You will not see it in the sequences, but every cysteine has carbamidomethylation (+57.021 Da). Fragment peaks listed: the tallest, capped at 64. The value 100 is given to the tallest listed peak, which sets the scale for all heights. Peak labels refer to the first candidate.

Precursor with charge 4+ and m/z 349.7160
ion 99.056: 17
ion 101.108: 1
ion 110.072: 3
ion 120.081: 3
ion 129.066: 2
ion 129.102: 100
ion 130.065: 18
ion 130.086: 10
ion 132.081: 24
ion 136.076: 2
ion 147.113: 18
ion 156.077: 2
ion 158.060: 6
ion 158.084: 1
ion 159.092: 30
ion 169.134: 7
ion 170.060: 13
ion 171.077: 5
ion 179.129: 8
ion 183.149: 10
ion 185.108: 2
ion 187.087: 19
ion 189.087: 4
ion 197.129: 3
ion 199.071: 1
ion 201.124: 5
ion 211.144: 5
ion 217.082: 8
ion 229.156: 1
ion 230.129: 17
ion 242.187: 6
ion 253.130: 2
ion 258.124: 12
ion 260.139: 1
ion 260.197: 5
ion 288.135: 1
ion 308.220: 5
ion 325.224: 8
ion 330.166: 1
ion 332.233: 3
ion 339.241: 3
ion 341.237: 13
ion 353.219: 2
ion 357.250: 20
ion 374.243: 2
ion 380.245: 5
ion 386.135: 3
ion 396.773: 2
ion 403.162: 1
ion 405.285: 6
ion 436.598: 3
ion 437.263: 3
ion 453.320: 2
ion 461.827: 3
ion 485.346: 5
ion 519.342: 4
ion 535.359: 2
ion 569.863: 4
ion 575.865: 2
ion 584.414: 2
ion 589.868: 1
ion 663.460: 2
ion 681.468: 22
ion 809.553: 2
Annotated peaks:
y(1) 147.11
y(2) 260.20
y(3) 357.25
y(3)++ 179.13
y(4) 485.35
y(5) 584.41
y(6) 681.47
y(6)++ 341.24
y(7)++ 405.29
y(8)++ 461.83
y(8)+++ 308.22
y(9)++ 519.34
y(10)++ 569.86
y(10)+++ 380.25
b(2) 258.12
y(1)-H2O 129.10
y(1)-NH3 130.09
y(2)-H2O 242.19
y(3)-H2O 339.24
y(7)-NH3++ 396.77
a(2) 230.13
internal KPV 325.22
internal TDI 330.17
internal WTD 403.16
internal KPVK 453.32
internal PVKPI 535.36
immonium K 101.11
immonium W 159.09
Ranked matches:
1. AWTDIKPVKPIK - 0.99
Modifications: none
Theoretical neutral mass: 1394.8286 Da
Explained intensity: 62%
Backbone bonds with an ion: 10 of 11
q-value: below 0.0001
Protein: Microtubule-associated protein 6 (Map6, Q7TSJ2)
Location: 436-447

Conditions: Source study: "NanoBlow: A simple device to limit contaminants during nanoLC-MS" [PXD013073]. The sample originates from Mus musculus. Experimental condition: material: brain tryptic digest; dose: 100 ng peptide injected. Protease for the digest: trypsin. Peptides were fragmented with HCD and the spectra were recorded on Q Exactive.